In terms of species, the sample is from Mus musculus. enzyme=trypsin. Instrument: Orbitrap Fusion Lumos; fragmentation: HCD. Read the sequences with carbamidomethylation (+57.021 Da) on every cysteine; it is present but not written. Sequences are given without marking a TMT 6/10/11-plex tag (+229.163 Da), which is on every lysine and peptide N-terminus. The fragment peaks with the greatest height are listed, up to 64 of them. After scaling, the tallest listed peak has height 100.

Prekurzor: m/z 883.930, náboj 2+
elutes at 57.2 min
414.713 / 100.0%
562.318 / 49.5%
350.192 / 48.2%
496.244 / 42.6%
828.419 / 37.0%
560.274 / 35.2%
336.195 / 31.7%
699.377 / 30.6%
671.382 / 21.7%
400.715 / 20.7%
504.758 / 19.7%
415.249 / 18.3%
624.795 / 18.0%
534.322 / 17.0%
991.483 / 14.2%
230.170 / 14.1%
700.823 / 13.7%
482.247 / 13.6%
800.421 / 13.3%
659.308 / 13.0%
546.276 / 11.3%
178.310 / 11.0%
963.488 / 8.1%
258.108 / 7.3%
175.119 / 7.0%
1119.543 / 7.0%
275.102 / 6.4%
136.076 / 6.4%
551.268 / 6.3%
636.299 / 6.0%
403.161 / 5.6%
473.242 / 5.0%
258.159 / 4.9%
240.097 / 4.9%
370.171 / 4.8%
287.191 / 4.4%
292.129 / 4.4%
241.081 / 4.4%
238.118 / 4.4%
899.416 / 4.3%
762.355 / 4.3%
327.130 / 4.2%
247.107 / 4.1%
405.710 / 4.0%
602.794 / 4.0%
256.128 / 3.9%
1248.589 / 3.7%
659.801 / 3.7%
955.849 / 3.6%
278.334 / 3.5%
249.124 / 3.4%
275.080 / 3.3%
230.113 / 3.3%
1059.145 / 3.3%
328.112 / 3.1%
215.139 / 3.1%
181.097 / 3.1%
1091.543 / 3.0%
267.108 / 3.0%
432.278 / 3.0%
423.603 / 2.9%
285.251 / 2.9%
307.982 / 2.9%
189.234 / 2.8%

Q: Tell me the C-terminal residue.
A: The residue is alanine (A).

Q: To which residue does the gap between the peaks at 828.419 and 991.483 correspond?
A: For a gap of 163.064, the match is tyrosine (Y), with residue mass 163.063.

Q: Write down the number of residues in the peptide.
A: It contains 14 residues.

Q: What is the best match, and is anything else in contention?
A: GQFHEYQESTIGAA - near certain, 99%

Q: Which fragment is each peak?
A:
- b1, 287.191
- b2, 415.249
- b3, 562.318
- b4, 699.377
- b5, 828.419
- b6, 991.483
- b7, 1119.543
- b7(2+), 560.274
- b8, 1248.589
- b8(2+), 624.795
- b7-H2O(2+), 551.268
- b9-H2O(2+), 659.308
- b9-NH3(2+), 659.801
- a3, 534.322
- a4, 671.382
- a5, 800.421
- a6, 963.488
- a7, 1091.543
- imm(Y), 136.076
- cleaved tag, 230.170

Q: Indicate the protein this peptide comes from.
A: Ras-related protein Rab-5B (Rab5b, P61021), residues 43 to 56; number of other genes with the same peptide: 1.

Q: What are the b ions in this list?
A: b1, b2, b3, b4, b5, b6, b7 and b8.